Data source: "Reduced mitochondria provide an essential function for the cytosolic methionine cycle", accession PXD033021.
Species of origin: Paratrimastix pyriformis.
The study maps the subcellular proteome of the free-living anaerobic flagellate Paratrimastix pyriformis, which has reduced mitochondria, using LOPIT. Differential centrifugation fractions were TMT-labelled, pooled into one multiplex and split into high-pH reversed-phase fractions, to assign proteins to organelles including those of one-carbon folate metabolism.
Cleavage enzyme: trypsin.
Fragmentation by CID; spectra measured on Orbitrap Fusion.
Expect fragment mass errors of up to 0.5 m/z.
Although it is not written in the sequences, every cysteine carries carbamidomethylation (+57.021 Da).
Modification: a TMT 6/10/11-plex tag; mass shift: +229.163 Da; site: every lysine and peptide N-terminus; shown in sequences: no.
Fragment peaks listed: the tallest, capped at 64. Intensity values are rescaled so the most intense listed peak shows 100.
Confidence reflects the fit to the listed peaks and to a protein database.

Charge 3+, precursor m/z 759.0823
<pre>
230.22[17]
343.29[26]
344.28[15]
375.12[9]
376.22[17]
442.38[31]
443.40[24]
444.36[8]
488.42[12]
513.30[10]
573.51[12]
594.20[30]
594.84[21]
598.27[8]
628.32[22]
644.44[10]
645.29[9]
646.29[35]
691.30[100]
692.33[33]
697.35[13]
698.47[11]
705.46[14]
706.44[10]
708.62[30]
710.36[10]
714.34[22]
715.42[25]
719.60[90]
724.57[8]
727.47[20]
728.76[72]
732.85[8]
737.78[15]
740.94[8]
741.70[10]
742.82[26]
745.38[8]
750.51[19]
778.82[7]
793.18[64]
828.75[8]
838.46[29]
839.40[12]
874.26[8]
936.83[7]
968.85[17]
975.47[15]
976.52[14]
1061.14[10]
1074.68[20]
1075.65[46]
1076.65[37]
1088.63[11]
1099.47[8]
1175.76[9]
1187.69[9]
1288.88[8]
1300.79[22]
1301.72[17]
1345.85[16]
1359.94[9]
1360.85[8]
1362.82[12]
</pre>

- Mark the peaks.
  376.22 -> y1, 691.30 -> y4, 838.46 -> y5, 975.47 -> y6, 488.42 -> y6++, 732.85 -> y10++, 874.26 -> y13++, 714.34 -> b5, 1300.79 -> b10, 719.60 -> b11++, 793.18 -> b12++, 697.35 -> b5-NH3, 710.36 -> b11-H2O++, 1088.63 -> y7 or b8, 1187.69 -> y8 or b9, 692.33 -> y4 13C, 839.40 -> y5 13C

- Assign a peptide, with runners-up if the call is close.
  VAENAPYNVLHFPSMK (confidence 0.99)